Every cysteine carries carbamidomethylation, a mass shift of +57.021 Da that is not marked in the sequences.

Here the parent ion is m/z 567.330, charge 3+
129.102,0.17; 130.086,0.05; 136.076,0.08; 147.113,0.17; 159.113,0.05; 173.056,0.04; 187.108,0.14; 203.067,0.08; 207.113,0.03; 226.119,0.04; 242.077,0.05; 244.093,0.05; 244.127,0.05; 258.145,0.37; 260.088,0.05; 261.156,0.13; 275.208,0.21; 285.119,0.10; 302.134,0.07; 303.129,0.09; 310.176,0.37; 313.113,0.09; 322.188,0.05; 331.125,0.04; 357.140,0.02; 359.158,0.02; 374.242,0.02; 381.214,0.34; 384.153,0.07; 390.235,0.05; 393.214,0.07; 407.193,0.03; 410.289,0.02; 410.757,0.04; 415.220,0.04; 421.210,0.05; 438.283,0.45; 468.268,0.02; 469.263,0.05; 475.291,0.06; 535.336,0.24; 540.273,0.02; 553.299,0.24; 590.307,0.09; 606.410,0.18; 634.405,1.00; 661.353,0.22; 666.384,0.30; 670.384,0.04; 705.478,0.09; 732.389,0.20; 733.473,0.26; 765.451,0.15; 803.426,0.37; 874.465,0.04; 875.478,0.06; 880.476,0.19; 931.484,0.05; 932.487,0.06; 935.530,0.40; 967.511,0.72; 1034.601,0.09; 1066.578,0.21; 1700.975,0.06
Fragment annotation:
634.405 b6
967.511 y8
438.283 b4
935.530 b9
666.384 y5
733.473 b7
535.336 b5
553.299 y4
275.208 y2
1066.578 y9
880.476 y7
606.410 a6
129.102 y1-H2O
147.113 y1
765.451 y6
187.108 y3-NH3++
1034.601 b10
705.478 a7
136.076 Imm-Y
203.067 internal SD
302.134 internal VSD
390.235 y3
130.086 y1-NH3
410.757 b8++
415.220 internal SDVI
407.193 internal YDK
468.268 b9++
410.289 a4
Peptide call: RPLAPVVSDVIYDKK
P(correct): 99%
Mods: none
Elemental formula: C78H130N20O22
Calculated mass: 1698.9669 Da
Share of listed intensity explained: 62%
Cleavages seen: 11 of 14
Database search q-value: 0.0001
Observed mass: 1698.968 Da

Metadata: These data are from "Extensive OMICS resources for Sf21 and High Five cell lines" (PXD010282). The study's record names Spodoptera frugiperda and Trichoplusia ni. Proteins were proteolysed with trypsin. The peak lists were processed by MaxQuant, which moves fragments of known charge to their 1+ m/z.